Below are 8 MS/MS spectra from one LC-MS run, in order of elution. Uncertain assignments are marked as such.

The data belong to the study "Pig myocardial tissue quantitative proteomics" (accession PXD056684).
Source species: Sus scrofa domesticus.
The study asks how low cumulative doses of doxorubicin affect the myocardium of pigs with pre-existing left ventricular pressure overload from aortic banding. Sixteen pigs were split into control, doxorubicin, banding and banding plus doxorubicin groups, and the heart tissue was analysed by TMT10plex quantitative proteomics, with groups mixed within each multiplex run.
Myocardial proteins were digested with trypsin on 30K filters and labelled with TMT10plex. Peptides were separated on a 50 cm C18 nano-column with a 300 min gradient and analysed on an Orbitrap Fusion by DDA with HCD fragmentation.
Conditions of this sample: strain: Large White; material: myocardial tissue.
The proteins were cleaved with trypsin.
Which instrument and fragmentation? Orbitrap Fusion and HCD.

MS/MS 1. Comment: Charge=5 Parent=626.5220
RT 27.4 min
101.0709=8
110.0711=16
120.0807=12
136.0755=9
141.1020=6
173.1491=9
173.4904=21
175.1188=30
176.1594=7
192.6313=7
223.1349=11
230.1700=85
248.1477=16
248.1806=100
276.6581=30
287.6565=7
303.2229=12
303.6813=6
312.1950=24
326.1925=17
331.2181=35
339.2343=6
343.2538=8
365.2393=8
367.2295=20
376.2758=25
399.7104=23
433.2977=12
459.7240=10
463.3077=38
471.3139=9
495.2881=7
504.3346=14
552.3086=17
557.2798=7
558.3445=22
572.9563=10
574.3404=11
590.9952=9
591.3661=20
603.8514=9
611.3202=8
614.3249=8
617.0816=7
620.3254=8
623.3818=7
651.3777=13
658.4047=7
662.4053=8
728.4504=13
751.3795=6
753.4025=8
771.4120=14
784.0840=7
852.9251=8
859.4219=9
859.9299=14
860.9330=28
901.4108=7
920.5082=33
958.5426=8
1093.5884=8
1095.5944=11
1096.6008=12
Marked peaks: 376.2758 -> y1+ +K(+229.16), 463.3077 -> y2+ +S, 591.3661 -> y3+ +Q, 662.4053 -> y4+ +A, 367.2295 -> b1+ +(+229.16)-H, 495.2881 -> b2+ +Q, 248.1477 -> b2++, 552.3086 -> b3+ +G, 276.6581 -> b3++, 651.3777 -> b4+ +V, 326.1925 -> b4++, 574.3404 -> y3-NH3+, 339.2343 -> a1+, 623.3818 -> a4+, 101.0709 -> immonium Q, 110.0711 -> immonium H, 136.0755 -> immonium Y, 230.1700 -> tag ion
Top candidate: (+229.16)-HQGVMIGMGQK(+229.16)DC(+57.02)YVGDEAQSK(+229.16) isolated at M+3 - likely, 80%; alternatively (+229.16)-HQGVM(+15.99)VGMGQK(+229.16)DC(+57.02)YVGDEAQSK(+229.16) isolated at M+1 - unlikely, 10%
The fragments do not clearly separate these candidates.

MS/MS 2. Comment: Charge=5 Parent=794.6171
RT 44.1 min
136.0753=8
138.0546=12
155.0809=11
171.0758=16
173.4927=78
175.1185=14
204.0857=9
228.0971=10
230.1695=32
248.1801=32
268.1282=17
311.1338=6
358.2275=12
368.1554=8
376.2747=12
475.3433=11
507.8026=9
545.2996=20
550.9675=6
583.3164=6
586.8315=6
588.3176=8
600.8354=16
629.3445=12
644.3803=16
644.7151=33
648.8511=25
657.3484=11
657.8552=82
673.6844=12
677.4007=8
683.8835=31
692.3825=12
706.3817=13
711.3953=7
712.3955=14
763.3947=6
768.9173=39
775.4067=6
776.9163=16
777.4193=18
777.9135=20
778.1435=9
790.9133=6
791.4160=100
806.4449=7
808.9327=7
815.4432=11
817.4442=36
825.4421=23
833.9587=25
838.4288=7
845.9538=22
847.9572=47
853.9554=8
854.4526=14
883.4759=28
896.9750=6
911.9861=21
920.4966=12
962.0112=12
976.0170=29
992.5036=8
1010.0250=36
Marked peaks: 175.1185 -> y1+ +R, 683.8835 -> y11++, 712.3955 -> y12++ +G, 768.9173 -> y13++ +P(+15.99), 817.4442 -> y14++ +P, 545.2996 -> y14+++, 845.9538 -> y15++ +G, 1010.0250 -> y19++, 673.6844 -> y19+++, 358.2275 -> b2+ +(+229.16)-GA, 507.8026 -> b6++, 600.8354 -> b8++ +GE, 629.3445 -> b9++ +G, 657.8552 -> b10++ +G, 706.3817 -> b11++ +P, 791.4160 -> b13++ +P(+15.99)G, 847.9572 -> b14++ +I, 883.4759 -> b15++ +A, 911.9861 -> b16++ +G, 976.0170 -> b17++ +Q, 808.9327 -> y14-NH3++, 648.8511 -> b10-H2O++, 155.0809 -> int. GP, 171.0758 -> int. P(+15.99)G, 228.0971 -> int. P(+15.99)GG, 268.1282 -> int. GPP(+15.99), 230.1695 -> tag ion
Top candidate: (+229.16)-GAP(+15.99)GEK(+229.16)GEGGPP(+15.99)GIAGQP(+15.99)GGTGPP(+15.99)GPP(+15.99)GPQGVK(+229.16)GER - possible, 50%; alternatively (+229.16)-GAP(+15.99)GEK(+229.16)GEGGPP(+15.99)GIAGQP(+15.99)GGTGPP(+15.99)GPPGP(+15.99)QGVK(+229.16)GER - unlikely, 10%
The peaks do not settle the modification site.

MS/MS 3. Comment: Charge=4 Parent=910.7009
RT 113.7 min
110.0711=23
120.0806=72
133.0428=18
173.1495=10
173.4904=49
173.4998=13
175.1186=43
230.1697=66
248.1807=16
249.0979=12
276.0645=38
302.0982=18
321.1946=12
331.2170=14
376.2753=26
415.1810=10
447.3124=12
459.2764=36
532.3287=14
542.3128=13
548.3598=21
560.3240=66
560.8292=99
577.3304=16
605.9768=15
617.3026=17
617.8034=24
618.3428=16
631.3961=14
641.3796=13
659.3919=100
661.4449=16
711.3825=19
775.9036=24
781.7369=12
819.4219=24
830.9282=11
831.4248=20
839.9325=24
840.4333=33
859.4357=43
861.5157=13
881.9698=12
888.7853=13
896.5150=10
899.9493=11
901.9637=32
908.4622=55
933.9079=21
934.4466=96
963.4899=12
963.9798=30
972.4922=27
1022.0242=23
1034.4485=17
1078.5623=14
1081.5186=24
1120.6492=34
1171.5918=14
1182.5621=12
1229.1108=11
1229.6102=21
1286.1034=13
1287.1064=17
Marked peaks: 175.1186 -> y1+ +R, 577.3304 -> y5+, 1120.6492 -> y8+ +GK(+229.16)E, 560.8292 -> y8++, 618.3428 -> y9++ +D, 711.3825 -> y10++ +W, 775.9036 -> y11++ +E, 839.9325 -> y12++ +Q, 908.4622 -> y13++ +H, 605.9768 -> y13+++, 972.4922 -> y14++ +Q, 1022.0242 -> y15++ +V, 1078.5623 -> y16++ +L, 1171.5918 -> y18++ +GE, 1229.1108 -> y19++ +N(+0.98), 331.2170 -> b1+ +(+229.16)-T, 459.2764 -> b2+ +Q, 560.3240 -> b3+ +T, 659.3919 -> b4+ +V, 819.4219 -> b5+ +C(+57.02), 934.4466 -> b6+ +D, 1081.5186 -> b7+ +F, 1182.5621 -> b8+ +T, 830.9282 -> y12-H2O++, 831.4248 -> y12-NH3++, 899.9493 -> y13-NH3++, 963.4899 -> y14-H2O++, 963.9798 -> y14-NH3++, 542.3128 -> b3-H2O+, 641.3796 -> b4-H2O+, 631.3961 -> a4+, 276.0645 -> int. C(+57.02)D, 302.0982 -> int. N(+0.98)GE, 415.1810 -> int. N(+0.98)GEL, 110.0711 -> immonium H, 120.0806 -> immonium F, 133.0428 -> immonium C(cam), 230.1697 -> tag ion, 840.4333 -> y12++ isotope, 1229.6102 -> y19++ isotope
Top candidate: (+229.16)-TQTVC(+57.02)DFTN(+0.98)GELVQHQEWDGK(+229.16)ESTITR isolated at M+1 - probable, 90%

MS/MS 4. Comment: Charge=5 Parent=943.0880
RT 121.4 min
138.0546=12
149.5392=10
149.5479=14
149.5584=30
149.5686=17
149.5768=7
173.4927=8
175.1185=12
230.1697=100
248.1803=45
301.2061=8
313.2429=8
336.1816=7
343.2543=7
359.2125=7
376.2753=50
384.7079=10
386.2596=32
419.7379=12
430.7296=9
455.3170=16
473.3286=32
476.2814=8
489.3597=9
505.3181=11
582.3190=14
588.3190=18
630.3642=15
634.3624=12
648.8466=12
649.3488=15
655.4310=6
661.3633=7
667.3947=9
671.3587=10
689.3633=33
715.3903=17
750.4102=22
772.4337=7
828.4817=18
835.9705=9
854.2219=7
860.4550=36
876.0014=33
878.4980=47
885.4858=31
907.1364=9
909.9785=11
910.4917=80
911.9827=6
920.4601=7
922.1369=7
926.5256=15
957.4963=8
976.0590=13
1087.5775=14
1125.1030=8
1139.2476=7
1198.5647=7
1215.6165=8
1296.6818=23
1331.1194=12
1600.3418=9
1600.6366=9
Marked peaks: 376.2753 -> y1+ +K(+229.16), 505.3181 -> y2+ +E, 634.3624 -> y3+ +E, 860.4550 -> y5+ +PE, 430.7296 -> y5++, 1296.6818 -> y9+, 648.8466 -> y9++, 876.0014 -> y11++ +PK(+229.16), 926.5256 -> y12++ +T, 976.0590 -> y13++ +V, 359.2125 -> b1+ +(+229.16)-E, 588.3190 -> b3+ +TQ, 689.3633 -> b4+ +T, 885.4858 -> b6+ +PV, 1215.6165 -> b9+ +MAQ, 957.4963 -> b13++, 671.3587 -> b4-H2O+, 655.4310 -> int. VTPK(+229.16), 230.1697 -> tag ion, 649.3488 -> y9++ isotope
Top candidate: (+229.16)-ETQTPVMAQPK(+229.16)EDEEEEDDVVTPK(+229.16)PPIEPEEEK(+229.16) isolated at M+2 - probable, 90%

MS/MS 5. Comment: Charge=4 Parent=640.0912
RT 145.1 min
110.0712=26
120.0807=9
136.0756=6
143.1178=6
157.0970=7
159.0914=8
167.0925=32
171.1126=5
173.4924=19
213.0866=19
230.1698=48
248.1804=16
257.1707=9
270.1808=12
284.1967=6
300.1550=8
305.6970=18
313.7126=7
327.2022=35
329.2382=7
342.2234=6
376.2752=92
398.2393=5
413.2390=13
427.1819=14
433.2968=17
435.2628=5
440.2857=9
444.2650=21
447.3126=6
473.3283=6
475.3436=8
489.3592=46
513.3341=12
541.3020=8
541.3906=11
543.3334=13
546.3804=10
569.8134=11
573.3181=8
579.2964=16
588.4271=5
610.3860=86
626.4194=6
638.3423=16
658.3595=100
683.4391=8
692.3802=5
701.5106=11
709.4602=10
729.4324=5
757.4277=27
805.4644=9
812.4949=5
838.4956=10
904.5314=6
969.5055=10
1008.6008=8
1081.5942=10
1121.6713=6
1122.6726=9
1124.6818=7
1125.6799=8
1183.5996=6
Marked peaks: 376.2752 -> y1+ +K(+229.16), 489.3592 -> y2+ +L, 683.4391 -> y3+ +H(+57.02), 342.2234 -> y3++, 435.2628 -> y4++ +W, 1081.5942 -> y6+ +PD, 541.3020 -> y6++, 569.8134 -> y7++ +G, 638.3423 -> y8++ +H, 329.2382 -> b1+ +(+229.16)-V, 444.2650 -> b2+ +D, 543.3334 -> b3+ +V, 658.3595 -> b4+ +D, 757.4277 -> b5+ +V, 969.5055 -> b7+ +PD, 1183.5996 -> b9+ +VD, 729.4324 -> a5+, 213.0866 -> int. PD, 427.1819 -> int. DVPD, 110.0712 -> immonium H, 159.0914 -> immonium W, 230.1698 -> tag ion
Top candidate: (+229.16)-VDVDVPDVDVHGPDWH(+57.02)LK(+229.16) - likely, 65%; alternatively (+229.16)-VDVDVPDVDVH(+57.02)GPDWHLK(+229.16) - unlikely, 5%
The peaks do not settle the modification site.

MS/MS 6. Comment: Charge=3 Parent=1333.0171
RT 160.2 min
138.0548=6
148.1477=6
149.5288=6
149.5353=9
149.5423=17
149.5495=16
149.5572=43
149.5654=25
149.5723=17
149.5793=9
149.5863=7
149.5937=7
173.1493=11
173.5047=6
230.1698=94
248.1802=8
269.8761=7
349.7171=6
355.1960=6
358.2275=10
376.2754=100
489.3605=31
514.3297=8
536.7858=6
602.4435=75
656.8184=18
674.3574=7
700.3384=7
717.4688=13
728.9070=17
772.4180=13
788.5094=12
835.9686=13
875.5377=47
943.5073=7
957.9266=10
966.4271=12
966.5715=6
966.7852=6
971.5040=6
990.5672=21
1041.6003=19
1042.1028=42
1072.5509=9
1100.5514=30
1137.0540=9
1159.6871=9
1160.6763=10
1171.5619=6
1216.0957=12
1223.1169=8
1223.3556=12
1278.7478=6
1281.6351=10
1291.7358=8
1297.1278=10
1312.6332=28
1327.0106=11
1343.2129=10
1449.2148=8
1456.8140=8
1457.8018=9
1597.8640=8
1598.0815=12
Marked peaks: 376.2754 -> y1+ +K(+229.16), 489.3605 -> y2+ +L, 602.4435 -> y3+ +L, 717.4688 -> y4+ +D, 788.5094 -> y5+ +A, 875.5377 -> y6+ +S, 990.5672 -> y7+ +N(+0.98), 1160.6763 -> y9+ +GL, 1042.1028 -> y15++, 1343.2129 -> y21++, 358.2275 -> b1+ +(+229.16)-Q, 514.3297 -> b2+ +R, 772.4180 -> b4+ +EE, 971.5040 -> b6+ +QA, 1100.5514 -> b7+ +E, 1312.6332 -> b9+ +PD, 656.8184 -> b9++, 957.9266 -> b15++, 1297.1278 -> b19++, 1171.5619 -> b17-NH3++, 1072.5509 -> a7+, 1327.0106 -> precursor-H2O+++, 230.1698 -> tag ion
Top candidate: (+229.16)-QREEQAEPDGTEEADK(+229.16)SAYLMGLN(+0.98)SADLLK(+229.16) - confident, 98%

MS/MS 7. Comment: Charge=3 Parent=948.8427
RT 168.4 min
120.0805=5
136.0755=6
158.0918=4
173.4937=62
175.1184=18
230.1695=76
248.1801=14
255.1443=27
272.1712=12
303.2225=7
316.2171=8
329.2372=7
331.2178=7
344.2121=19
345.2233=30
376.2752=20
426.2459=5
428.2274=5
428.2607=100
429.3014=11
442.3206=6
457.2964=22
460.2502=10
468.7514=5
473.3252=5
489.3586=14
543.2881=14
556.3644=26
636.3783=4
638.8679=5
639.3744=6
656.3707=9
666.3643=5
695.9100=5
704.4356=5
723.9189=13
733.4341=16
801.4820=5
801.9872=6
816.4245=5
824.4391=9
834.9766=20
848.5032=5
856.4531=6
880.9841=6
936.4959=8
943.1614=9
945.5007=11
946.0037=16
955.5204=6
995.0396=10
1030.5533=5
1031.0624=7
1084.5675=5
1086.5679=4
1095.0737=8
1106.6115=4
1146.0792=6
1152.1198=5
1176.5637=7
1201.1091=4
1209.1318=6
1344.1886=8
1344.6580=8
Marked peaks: 175.1184 -> y1+ +R, 272.1712 -> y2+ +P, 428.2607 -> y4+ +GV, 543.2881 -> y5+ +N(+0.98), 656.3707 -> y6+ +L, 856.4531 -> y8+ +AE, 955.5204 -> y9+ +V, 1084.5675 -> y10+ +E, 834.9766 -> y13++ +NK(+229.16)L, 344.2121 -> b1+ +(+229.16)-N, 457.2964 -> b2+ +L, 556.3644 -> b3+ +V, 1176.5637 -> b8+, 824.4391 -> b10++ +NK(+229.16), 880.9841 -> b11++ +L, 945.5007 -> b12++ +E, 995.0396 -> b13++ +V, 1030.5533 -> b14++ +A, 1095.0737 -> b15++ +E, 1209.1318 -> b17++ +LN(+0.98), 158.0918 -> y1-NH3+, 255.1443 -> y2-NH3+, 936.4959 -> b12-H2O++, 1086.5679 -> b15-NH3++, 316.2171 -> a1+, 429.3014 -> a2+, 943.1614 -> precursor-NH3+++, 120.0805 -> immonium F, 230.1695 -> tag ion, 946.0037 -> b12++ isotope, 1031.0624 -> b14++ isotope
Top candidate: (+229.16)-NLVFEDNDNK(+229.16)LEVAELN(+0.98)GVPR - confident, 99%

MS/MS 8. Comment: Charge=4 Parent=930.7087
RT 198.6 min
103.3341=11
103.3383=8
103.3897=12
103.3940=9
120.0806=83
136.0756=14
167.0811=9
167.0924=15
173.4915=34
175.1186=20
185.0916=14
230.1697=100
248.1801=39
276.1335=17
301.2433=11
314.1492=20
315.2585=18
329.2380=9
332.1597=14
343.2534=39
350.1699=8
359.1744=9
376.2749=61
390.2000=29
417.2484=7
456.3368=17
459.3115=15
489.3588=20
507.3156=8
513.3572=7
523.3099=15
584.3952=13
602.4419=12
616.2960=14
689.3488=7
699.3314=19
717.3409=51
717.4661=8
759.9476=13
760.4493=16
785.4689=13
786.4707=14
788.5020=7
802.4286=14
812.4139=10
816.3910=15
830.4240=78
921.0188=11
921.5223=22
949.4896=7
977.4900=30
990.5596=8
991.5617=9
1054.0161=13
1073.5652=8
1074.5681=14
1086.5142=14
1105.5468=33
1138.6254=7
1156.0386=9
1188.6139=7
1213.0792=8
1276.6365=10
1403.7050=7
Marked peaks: 376.2749 -> y1+ +K(+229.16), 523.3099 -> y2+ +M(+15.99), 390.2000 -> b1+ +(+229.16)-C(+57.02), 616.2960 -> b3+ +PE, 717.3409 -> b4+ +T, 830.4240 -> b5+ +L, 977.4900 -> b6+ +F, 1105.5468 -> b7+ +Q, 459.3115 -> y2-CH4SO+, 1138.6254 -> y8-CH4SO+, 699.3314 -> b4-H2O+, 812.4139 -> b5-H2O+, 689.3488 -> a4+, 802.4286 -> a5+, 314.1492 -> int. PSF-H2O, 332.1597 -> int. PSF, 120.0806 -> immonium F, 136.0756 -> immonium Y, 230.1697 -> tag ion
Top candidate: (+229.16)-C(+57.02)PETLFQPSFIGMESAGIH(+57.02)ETTYNSIM(+15.99)K(+229.16) - unlikely, 20%; alternatively (+229.16)-C(+57.02)PETLFQPSFIGM(+15.99)ESAGIH(+57.02)ETTYNSIMK(+229.16) - unlikely, 5%
The peaks do not settle the modification site.